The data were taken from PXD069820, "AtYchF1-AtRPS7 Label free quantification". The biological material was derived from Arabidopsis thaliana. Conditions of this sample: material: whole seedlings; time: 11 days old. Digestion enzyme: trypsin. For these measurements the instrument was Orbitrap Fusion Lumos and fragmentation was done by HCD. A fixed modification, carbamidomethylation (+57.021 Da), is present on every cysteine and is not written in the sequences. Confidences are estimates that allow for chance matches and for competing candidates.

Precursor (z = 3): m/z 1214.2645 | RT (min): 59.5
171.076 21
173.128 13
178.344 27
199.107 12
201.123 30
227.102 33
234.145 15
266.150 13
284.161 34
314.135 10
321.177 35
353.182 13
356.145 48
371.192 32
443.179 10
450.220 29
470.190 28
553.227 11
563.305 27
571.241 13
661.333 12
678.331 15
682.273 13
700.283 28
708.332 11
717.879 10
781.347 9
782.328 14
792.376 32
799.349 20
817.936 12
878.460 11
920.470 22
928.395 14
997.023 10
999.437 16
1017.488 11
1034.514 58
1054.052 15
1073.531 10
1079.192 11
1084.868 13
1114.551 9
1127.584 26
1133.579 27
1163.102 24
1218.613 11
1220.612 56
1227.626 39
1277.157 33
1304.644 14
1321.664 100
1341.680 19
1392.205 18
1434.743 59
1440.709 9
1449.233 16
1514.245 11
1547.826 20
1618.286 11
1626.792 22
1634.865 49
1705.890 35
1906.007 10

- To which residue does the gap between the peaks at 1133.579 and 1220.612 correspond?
  The step is 87.033; serine (S) has residue mass 87.032 and matches it.

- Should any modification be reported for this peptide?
  No, nothing to report.

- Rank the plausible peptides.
  LSTSPEENTEVEAFNSSLASLITSVNKNDIESSK [0.99]

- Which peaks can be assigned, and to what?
  y12 (1321.664), y13 (1434.743), y9 (1034.514), y11 (1220.612), y15 (1634.865), PEE internal (356.145), y23^2 (1227.626), y16 (1705.890), y3 (321.177), b3-18 (284.161), y24^2 (1277.157), PE internal (227.102), b4-18 (371.192), y7 (792.376), b2 (201.123), y4 (450.220), PEENTE internal (700.283), PEEN internal (470.190), y5 (563.305), y10 (1133.579), y21^2 (1127.584), y22^2 (1163.102), y30^2 (1626.792), y8 (920.470), y14 (1547.826), y25^2 (1341.680), y26^2 (1392.205), y27^2 (1449.233), y6 (678.331), y2 (234.145), y20^2 (1054.052), y12-17 (1304.644), a2 (173.128), y12^2 (661.333), y15^2 (817.936), PE-28 internal (199.107), y9-17 (1017.488), y30-17^2 (1618.286), y23-18^2 (1218.613), SPE internal (314.135), y13^2 (717.879), y18 (1906.007), SPEE internal (443.179), y19^2 (997.023), y27-17^2 (1440.709)

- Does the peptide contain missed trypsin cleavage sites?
  It contains 1, located after K27.

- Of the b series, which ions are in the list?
  b2.